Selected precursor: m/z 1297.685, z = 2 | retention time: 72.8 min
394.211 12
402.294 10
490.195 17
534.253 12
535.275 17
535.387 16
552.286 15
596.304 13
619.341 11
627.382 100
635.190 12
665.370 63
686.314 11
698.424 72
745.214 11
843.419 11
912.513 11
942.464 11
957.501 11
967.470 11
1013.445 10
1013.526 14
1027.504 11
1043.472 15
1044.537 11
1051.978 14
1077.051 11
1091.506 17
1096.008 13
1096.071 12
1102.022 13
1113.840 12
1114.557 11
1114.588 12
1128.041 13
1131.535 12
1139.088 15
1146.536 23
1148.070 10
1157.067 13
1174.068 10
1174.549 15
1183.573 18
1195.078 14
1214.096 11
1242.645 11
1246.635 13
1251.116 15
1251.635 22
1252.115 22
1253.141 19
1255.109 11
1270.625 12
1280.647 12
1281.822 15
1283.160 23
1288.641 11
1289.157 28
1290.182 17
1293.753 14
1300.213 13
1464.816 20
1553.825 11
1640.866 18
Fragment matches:
y(5) 627.382
y(6) +A 698.424
y(8) +DV 912.513
y(13) 1464.816
y(20)++ 1139.088
b(4) 552.286
b(5) +L 665.370
y(18)-NH3++ 1013.526
Shortlist: {"(+57.02)-LFSFLYQSSPDQVIDVAPELLR": 0.40}
Neutral mass: 2593.355 Da

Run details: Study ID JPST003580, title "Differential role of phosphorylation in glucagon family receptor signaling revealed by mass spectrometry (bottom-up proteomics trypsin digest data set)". The sample was obtained from Homo sapiens. The study asks which C-terminal tail residues of glucagon-family class B1 GPCRs (GCGR, GIPR, GLP-1R) become phosphorylated after agonist stimulation. In this bottom-up dataset, HEK293-derived cells transiently expressing FLAG-tagged GCGR or GIPR were stimulated for 10 min with 1 µM native peptide agonist or DMSO vehicle. In a further GCGR experiment, cells were treated with a biotinylated agonist or antagonist and the receptor was enriched on streptavidin. Receptors were immunoprecipitated or enriched and digested with trypsin for phosphopeptide quantification. Experimental condition: strain: FreeStyle 293-F; material: cells; treatment: vehicle (DMSO); time: 10 min. Enzyme used for proteolysis: trypsin.